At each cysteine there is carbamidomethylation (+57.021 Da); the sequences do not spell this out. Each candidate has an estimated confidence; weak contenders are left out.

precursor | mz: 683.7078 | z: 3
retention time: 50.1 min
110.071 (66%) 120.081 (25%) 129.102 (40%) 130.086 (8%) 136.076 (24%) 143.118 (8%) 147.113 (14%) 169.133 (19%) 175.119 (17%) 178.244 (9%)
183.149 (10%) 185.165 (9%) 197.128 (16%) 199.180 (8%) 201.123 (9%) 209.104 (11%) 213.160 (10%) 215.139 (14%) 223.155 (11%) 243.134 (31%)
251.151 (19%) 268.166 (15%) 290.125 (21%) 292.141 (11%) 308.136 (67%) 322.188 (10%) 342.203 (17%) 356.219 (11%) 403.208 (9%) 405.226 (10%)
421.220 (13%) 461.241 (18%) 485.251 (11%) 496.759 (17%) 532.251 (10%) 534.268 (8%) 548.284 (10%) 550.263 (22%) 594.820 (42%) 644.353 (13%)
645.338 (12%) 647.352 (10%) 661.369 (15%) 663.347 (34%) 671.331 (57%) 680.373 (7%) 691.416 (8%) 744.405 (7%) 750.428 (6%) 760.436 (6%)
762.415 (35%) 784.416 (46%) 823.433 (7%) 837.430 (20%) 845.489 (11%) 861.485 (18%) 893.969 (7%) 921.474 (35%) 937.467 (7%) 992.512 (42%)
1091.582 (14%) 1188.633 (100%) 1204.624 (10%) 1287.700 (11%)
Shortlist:
- (+42.01)-AGHIELVVPVAHIWYFR, probability 80%
- anything else, probability 20%
Labelled peaks: y1+ 175.119, y2+ 322.188, y3+ 485.251, y4+ 671.331, y5+ 784.416, y6+ 921.474, y6++ 461.241, y7+ 992.512, y7++ 496.759, y8+ 1091.582, y9+ 1188.633, y9++ 594.820, y10+ 1287.700, y10++ 644.353, y12++ 750.428, b3+ 308.136, b4+ 421.220, b5+ 550.263, b6+ 663.347, b7+ 762.415, b8+ 861.485, b3-H2O+ 290.125, b4-H2O+ 403.208, b5-H2O+ 532.251, b6-H2O+ 645.338, b7-H2O+ 744.405, int. VP-CO 169.133, int. LV-CO 185.165, int. VP 197.128, int. AH 209.104, int. LV 213.160, int. IE-CO 215.139, int. HI-CO 223.155, int. IE 243.134, int. HI 251.151, int. PVA 268.166, int. ELV 342.203, int. IEL 356.219, int. PVAH 405.226, Imm-H 110.071, Imm-F 120.081, Imm-Y 136.076

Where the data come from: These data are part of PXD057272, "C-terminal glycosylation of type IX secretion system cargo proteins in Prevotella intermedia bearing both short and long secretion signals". This sample is of Prevotella intermedia ATCC 25611 = DSM 20706 origin. Conditions of this sample: strain: ATCC 25611; medium: brain-heart infusion and tryptic soy broth with hemin, vitamin K and cysteine; time: 24 h growth. Proteins were subjected to digestion with trypsin. The experiment used Orbitrap Fusion Lumos as its mass spectrometer.